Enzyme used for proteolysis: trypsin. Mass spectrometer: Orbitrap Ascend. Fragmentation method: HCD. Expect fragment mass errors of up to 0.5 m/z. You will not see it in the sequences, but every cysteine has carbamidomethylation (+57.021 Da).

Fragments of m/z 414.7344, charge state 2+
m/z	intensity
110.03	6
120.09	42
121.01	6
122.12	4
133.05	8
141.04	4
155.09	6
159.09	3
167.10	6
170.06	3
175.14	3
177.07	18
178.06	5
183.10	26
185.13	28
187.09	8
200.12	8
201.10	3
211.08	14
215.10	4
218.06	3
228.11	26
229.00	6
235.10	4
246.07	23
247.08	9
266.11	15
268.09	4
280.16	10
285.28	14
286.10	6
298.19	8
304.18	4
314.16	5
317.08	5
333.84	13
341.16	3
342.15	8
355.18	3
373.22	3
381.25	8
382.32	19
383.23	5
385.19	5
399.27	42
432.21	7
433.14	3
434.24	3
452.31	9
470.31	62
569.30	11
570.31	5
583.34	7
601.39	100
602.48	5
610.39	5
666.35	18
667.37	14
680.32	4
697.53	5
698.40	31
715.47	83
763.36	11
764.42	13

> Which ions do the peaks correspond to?
185.13 is y1 +R[Label:13C(6)15N(4)] | 298.19 is y2 +L | 399.27 is y3 +T | 470.31 is y4 +A | 601.39 is y5 +M | 715.47 is y6 +N | 228.11 is b2 +LN | 167.10 is y1-H2O | 280.16 is y2-H2O | 381.25 is y3-H2O | 382.32 is y3-NH3 | 452.31 is y4-H2O | 583.34 is y5-H2O | 698.40 is y6-NH3 | 211.08 is b2-NH3 | 341.16 is b3-H2O | 342.15 is b3-NH3 | 200.12 is a2 | 383.23 is y3-NH3 isotope | 602.48 is y5 isotope

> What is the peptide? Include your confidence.
LNMATLR[Label:13C(6)15N(4)], 99%